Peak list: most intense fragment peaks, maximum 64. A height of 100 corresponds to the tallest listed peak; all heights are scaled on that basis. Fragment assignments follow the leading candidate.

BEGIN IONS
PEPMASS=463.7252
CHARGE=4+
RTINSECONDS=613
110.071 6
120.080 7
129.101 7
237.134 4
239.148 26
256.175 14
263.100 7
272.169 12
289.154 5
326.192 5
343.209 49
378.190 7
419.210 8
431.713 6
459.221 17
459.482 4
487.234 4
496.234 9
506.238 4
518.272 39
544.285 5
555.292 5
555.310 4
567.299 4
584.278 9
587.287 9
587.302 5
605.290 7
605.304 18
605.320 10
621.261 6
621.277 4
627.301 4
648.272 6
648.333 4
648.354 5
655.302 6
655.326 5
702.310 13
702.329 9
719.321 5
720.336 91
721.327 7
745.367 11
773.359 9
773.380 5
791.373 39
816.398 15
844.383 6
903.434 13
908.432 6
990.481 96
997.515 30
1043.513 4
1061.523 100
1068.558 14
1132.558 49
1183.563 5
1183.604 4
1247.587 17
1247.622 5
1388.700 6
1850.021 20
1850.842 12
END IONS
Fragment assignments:
y3 343.209
y7 903.434
y8 990.481
y9 1061.523
y10 1132.558
y10^3 378.190
y11 1247.587
b2 256.175
b4 518.272
b5 605.304
b6 720.336
b7 791.373
b8^2 431.713
y5-CH4SO 555.292
y8-NH3^2 487.234
y9-CH4SO 997.515
y9-H2O 1043.513
y10-CH4SO 1068.558
b2-NH3 239.148
b2-NH3^2 120.080
b5-H2O 587.287
b6-H2O 702.329
b7-H2O 773.359
b8-H2O 844.383
p-H2O^4 459.221
int. FD 263.100
int. RFD 419.210
int. RFDS 506.238
b6+i 721.327
Sequence: VRFDSDAASQRM(+15.99)EPRA (prob. 0.99)
PTMs: oxidation on M12 | Formula: C75H122N26O27S | Error: +1.3 ppm | Intensity explained: 74% | From protein: HLA class I histocompatibility antigen, A alpha chain (HLA-A, P04439) | Species: Homo sapiens | Measured neutral mass: 1850.872 Da | Order taken from the database: V1-R2, F3-D4, Q10-E13, P14-A16

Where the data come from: This sample is of Homo sapiens origin. Conditions of this sample: run type: fraction series; strain: IHW09031; material: HLA-homozygous B lymphoblastoid cells; medium: RPMI with 15% fetal bovine serum and sodium pyruvate; extract: HLA-DQ-bound peptides (SPVL3 antibody affinity eluate); fraction: RP-HPLC fraction 18. The peptides went into the measurement without being digested by a protease. Instrument: TripleTOF 5600.